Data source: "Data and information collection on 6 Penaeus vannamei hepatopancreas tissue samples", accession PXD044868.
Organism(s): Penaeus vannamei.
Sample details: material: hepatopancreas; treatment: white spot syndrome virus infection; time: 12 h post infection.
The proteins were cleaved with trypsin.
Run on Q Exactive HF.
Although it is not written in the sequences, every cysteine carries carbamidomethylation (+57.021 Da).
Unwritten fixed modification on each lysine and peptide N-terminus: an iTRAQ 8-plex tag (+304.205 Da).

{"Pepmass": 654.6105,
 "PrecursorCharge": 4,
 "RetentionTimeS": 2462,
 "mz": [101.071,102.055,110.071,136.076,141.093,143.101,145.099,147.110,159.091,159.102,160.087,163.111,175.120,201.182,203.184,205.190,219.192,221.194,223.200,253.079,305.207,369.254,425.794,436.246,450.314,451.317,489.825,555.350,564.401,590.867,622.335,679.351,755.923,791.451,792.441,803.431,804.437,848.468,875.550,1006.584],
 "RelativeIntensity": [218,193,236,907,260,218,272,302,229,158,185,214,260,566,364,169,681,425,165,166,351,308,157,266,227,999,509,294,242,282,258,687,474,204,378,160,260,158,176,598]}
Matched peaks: 101.07 [Q immonium] | 136.08 [Y immonium] | 175.12 [y1] | 369.25 [b1(2+)] | 425.79 [b2(2+)] | 489.83 [b3(2+)] | 555.35 [b4(2+)] | 590.87 [b5(2+)] | 679.35 [y5] | 755.92 [b8(2+)] | 791.45 [b9(2+)] | 792.44 [y6] | 848.47 [b10(2+)]
Best match: KLQMAQSDANQINNLYR, probability 99%
PTMs: only the fixed ones
Molecular formula: C98[13C]14H187N33[15N]2O34S
Theoretical neutral mass: 2614.4111 Da
Precursor error: +0.7 ppm
Share of listed intensity explained: 37%
Cleavages seen: 11 of 16
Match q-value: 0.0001
Residues the ladder does not order: Q6-D8, N13-Y16